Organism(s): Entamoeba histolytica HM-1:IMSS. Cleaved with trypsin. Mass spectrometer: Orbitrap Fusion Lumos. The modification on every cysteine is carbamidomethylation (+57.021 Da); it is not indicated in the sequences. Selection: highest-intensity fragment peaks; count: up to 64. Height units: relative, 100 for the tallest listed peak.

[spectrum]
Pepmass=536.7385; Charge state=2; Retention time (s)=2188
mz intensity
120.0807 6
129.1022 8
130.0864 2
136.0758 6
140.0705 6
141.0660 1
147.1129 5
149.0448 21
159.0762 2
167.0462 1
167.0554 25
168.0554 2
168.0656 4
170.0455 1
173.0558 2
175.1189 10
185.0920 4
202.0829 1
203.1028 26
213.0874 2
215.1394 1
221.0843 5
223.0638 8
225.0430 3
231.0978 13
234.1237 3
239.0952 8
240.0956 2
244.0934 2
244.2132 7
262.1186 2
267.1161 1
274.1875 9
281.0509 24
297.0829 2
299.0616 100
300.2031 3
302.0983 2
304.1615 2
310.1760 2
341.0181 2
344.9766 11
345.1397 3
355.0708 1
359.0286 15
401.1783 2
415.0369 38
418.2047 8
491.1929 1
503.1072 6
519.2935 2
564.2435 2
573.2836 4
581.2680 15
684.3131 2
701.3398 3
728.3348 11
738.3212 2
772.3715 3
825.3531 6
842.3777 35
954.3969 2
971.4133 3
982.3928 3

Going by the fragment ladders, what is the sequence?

Precursor m/z = 536.7385, charge = 2+, neutral mass = 1071.462 Da.

y series, C-terminal end first, starting from the mass of water plus a proton (19.018):
y1 175.1189: +156.1011 = R
y2 304.1615: +129.0426 = E
y3 418.2047: +114.0432 = N
y4 581.2680: +163.0633 = Y
y5 728.3348: +147.0668 = F
y6 842.3777: +114.0429 = N
y7 971.4133: +129.0356 = E
From the last y ion to the intact peptide (MH+): 101.06 = T

b-ion series, N-terminus onward, starting at 1.007 (a proton):
b2 231.0978: +230.0905 = a gap that may be E + T, or M + V (this step gives no order)
b3 345.1397: +114.0419 = N

The matched sequence, TENFYNER, has a theoretical mass of 1071.462 Da.

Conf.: confident, 99%
Matched peaks:
- y1, 175.1189
- y2, 304.1615
- y3, 418.2047
- y4, 581.2680
- y5, 728.3348
- y6, 842.3777
- y7, 971.4133
- b2, 231.0978
- b3, 345.1397
- y3-NH3, 401.1783
- y4-NH3, 564.2435
- y6-NH3, 825.3531
- y7-NH3, 954.3969
- b2-H2O, 213.0874
- a2, 203.1028
- immonium F, 120.0807
- immonium Y, 136.0758